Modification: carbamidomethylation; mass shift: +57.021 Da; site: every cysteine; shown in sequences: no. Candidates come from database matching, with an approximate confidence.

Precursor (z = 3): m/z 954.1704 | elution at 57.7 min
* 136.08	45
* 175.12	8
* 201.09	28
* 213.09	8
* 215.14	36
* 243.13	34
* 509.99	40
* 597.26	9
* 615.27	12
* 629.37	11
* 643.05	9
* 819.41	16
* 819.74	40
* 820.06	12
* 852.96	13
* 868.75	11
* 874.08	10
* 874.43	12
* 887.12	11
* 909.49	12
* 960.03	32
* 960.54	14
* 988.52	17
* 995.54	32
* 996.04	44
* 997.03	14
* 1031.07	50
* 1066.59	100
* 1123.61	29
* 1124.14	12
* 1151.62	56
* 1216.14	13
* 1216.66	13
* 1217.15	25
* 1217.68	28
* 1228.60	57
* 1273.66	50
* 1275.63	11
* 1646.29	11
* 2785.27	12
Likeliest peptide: EAIDEGIAAATIFSPSRDVVVSQSQLR at M+1, 0.90
Chemical formula: C123H203N35O43 | Cleavages seen: 12 of 26 | From protein: Cytosolic 5'-nucleotidase 1A (NT5C1A, Q9BXI3) | Residues: 181-207 | Organism: Homo sapiens
Peak assignments: {"y(1)": 175.12, "y(15) 2+": 852.96, "y(16) 2+": 909.49, "y(17) 2+": 960.03, "y(18) 2+": 995.54, "y(19) 2+": 1031.07, "y(20) 2+": 1066.59, "y(22) 2+": 1151.62, "y(23) 2+": 1216.14, "y(24) 2+": 1273.66, "b(2)": 201.09, "b(6)": 615.27, "b(6)-H2O": 597.26, "int TI": 215.14, "y(18) 2+ 13C": 996.04}

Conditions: The biological source of the sample is Homo sapiens. Proteins were digested with trypsin. Fragmentation = HCD.